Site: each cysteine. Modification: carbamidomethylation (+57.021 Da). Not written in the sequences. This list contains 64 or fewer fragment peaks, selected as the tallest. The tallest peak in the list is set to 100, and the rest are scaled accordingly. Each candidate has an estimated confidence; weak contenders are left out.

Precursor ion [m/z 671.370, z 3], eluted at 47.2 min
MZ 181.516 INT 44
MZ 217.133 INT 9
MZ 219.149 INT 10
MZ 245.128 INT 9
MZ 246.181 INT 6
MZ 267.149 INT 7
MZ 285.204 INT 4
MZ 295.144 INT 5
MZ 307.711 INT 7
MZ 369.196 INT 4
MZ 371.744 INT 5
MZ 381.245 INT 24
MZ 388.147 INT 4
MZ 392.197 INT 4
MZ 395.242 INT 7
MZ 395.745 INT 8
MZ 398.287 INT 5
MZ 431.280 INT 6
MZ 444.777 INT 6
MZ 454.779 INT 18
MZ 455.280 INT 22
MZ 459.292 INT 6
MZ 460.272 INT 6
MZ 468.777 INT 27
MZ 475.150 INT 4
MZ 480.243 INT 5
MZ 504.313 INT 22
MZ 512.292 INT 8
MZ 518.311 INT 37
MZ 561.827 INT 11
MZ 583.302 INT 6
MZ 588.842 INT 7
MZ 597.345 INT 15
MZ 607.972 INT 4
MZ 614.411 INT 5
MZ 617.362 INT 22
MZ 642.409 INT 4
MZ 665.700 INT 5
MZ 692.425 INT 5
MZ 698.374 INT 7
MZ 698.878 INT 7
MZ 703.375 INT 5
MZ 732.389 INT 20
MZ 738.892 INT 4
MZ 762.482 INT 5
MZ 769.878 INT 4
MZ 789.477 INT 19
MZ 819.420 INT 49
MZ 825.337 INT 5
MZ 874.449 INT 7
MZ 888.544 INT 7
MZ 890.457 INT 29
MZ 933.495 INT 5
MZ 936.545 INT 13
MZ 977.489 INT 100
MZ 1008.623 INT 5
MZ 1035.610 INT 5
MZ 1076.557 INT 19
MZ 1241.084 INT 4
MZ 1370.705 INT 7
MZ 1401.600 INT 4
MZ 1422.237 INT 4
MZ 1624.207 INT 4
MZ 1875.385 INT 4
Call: RKLPFFFVSASDGTNVVK
Chance of being right: 99%
Explained intensity: 63%; Bond coverage: 13 of 17; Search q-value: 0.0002; Observed mass: 2011.088 Da; Residues whose order the peaks leave open: R1-K2, P4-F5, G13-T14, N15-V16
Ions assigned:
MZ 181.516 INT 44 unknown
MZ 217.133 INT 9 internal PF-CO
MZ 219.149 INT 10 unknown
MZ 245.128 INT 9 internal PF
MZ 246.181 INT 6 y2
MZ 267.149 INT 7 internal FF-CO
MZ 285.204 INT 4 b2
MZ 295.144 INT 5 internal FF
MZ 307.711 INT 7 unknown
MZ 369.196 INT 4 unknown
MZ 371.744 INT 5 unknown
MZ 381.245 INT 24 unknown
MZ 388.147 INT 4 internal DGTN
MZ 392.197 INT 4 internal PFF
MZ 395.242 INT 7 b6++
MZ 395.745 INT 8 unknown
MZ 398.287 INT 5 b3
MZ 431.280 INT 6 unknown
MZ 444.777 INT 6 unknown
MZ 454.779 INT 18 unknown
MZ 455.280 INT 22 unknown
MZ 459.292 INT 6 y4
MZ 460.272 INT 6 unknown
MZ 468.777 INT 27 b7++
MZ 475.150 INT 4 unknown
MZ 480.243 INT 5 y10-H2O++
MZ 504.313 INT 22 unknown
MZ 512.292 INT 8 unknown
MZ 518.311 INT 37 b8++
MZ 561.827 INT 11 b9++
MZ 583.302 INT 6 unknown
MZ 588.842 INT 7 unknown
MZ 597.345 INT 15 b10++
MZ 607.972 INT 4 unknown
MZ 614.411 INT 5 a5
MZ 617.362 INT 22 y6
MZ 642.409 INT 4 b5
MZ 665.700 INT 5 prec-NH3+++
MZ 692.425 INT 5 unknown
MZ 698.374 INT 7 b12++
MZ 698.878 INT 7 b12++ 13C
MZ 703.375 INT 5 unknown
MZ 732.389 INT 20 y7
MZ 738.892 INT 4 unknown
MZ 762.482 INT 5 unknown
MZ 769.878 INT 4 unknown
MZ 789.477 INT 19 b6
MZ 819.420 INT 49 y8
MZ 825.337 INT 5 unknown
MZ 874.449 INT 7 unknown
MZ 888.544 INT 7 unknown
MZ 890.457 INT 29 y9
MZ 933.495 INT 5 b17++
MZ 936.545 INT 13 b7
MZ 977.489 INT 100 y10
MZ 1008.623 INT 5 unknown
MZ 1035.610 INT 5 b8
MZ 1076.557 INT 19 y11
MZ 1241.084 INT 4 unknown
MZ 1370.705 INT 7 y13
MZ 1401.600 INT 4 unknown
MZ 1422.237 INT 4 unknown
MZ 1624.207 INT 4 unknown
MZ 1875.385 INT 4 unknown

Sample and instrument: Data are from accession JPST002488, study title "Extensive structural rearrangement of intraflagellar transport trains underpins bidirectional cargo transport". In terms of species, the sample is from Chlamydomonas reinhardtii. Conditions of this sample: strain: CC-4422 (dhc1b-3, mt+); genotype: dhc1b-3 temperature-sensitive dynein-2 heavy chain mutant; material: cilia; treatment: 34 °C for 10 hours, in situ DSSO cross-linking; medium: Tris-acetate-phosphate (TAP); extract: DSSO cross-linked peptides, size exclusion chromatography fraction; fraction: SEC C4. Enzyme used for proteolysis: trypsin. For these measurements the instrument was Orbitrap Eclipse.